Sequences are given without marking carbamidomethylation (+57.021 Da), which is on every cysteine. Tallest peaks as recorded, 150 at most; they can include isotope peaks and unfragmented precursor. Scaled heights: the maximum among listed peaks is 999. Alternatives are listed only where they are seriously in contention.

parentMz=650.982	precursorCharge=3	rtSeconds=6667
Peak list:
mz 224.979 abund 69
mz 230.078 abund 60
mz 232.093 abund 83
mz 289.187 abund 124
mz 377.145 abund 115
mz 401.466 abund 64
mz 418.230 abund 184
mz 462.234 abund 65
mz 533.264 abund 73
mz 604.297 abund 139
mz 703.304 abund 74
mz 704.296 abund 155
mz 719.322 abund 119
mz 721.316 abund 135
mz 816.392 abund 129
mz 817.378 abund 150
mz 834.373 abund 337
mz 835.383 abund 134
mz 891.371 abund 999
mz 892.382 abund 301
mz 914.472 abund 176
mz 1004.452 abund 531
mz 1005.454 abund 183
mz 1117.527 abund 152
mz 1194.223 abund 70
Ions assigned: 230.078 is internal-DN; 232.093 is b3; 289.187 is y3; 377.145 is internal-FDN; 418.230 is y4; 533.264 is y5; 604.297 is y6; 703.304 is b7-H2O; 704.296 is b7-NH3; 719.322 is y7; 721.316 is b7; 816.392 is b8-H2O; 817.378 is b8-NH3; 891.371 is y9; 1004.452 is y10; 1005.454 is y10 iso1; 1117.527 is y11
Putative IDs:
1. SGSIFDNILIGDDADEAAK, confident
PTMs: none
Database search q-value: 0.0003
From protein: Calreticulin (RvY_13628-1, A0A1D1VNI9)
Location: 327-345
Organism: Ramazzottius varieornatus
Observed mass: 1949.924 Da

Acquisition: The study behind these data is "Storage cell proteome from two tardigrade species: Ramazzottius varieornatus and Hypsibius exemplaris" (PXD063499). Species in the dataset: Ramazzottius varieornatus and Hypsibius exemplaris. Storage cells from 100 starved adults per replicate isolated in HBSS, filtered (35 µm), processed with iST kit (lysis, trypsin digestion); nanoLC C18 120 min gradient, Orbitrap Exploris 480 with FAIMS (CV -45/-60), DDA HCD. Sample conditions: material: storage cells; treatment: starved 48 h. Digested with trypsin. Fragmentation was carried out by HCD, with Orbitrap Exploris 480 as the instrument.